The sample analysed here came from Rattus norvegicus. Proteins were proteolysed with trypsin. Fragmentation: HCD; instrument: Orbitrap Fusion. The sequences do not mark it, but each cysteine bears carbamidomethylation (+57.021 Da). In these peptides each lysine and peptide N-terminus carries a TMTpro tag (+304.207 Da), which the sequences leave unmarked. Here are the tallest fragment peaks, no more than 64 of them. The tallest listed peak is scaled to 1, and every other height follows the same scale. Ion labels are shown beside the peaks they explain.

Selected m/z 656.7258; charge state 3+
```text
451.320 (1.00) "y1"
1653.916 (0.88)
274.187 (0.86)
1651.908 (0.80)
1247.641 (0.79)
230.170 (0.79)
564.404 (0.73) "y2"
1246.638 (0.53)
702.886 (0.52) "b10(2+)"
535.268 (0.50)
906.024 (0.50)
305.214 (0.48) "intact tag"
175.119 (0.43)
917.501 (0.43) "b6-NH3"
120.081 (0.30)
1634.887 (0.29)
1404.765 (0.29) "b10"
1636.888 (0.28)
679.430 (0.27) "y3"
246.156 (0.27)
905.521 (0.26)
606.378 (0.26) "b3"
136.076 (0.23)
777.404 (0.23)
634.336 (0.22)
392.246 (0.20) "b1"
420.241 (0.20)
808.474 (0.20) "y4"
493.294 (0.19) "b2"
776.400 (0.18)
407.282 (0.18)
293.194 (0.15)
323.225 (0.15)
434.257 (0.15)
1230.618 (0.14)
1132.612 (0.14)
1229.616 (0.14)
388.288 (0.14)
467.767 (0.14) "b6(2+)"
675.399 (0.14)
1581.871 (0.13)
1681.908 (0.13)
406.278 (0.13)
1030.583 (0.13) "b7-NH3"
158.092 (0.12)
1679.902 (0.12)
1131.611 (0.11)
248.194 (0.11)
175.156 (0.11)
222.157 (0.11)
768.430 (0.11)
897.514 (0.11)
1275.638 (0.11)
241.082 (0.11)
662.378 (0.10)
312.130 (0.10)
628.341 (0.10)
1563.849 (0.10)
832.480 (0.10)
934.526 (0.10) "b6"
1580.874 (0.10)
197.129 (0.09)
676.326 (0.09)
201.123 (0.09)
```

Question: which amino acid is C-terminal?
The residue is lysine (K).

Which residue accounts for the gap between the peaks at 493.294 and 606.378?
The gap is 113.084, which matches leucine or isoleucine (L/I), residue mass 113.084.

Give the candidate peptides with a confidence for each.
- STIGRDLLEDLK - 99%

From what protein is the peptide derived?
Annexin A4 (Anxa4, P55260), residues 58 to 69.

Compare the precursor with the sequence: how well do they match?
Error in ppm: +0.4 (calculated m/z 656.7256).

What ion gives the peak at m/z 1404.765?
At m/z 1404.765: b10, corresponding to the first 10 residues (STIGRDLLED), charge 1+.

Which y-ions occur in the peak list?
y1, y2, y3 and y4.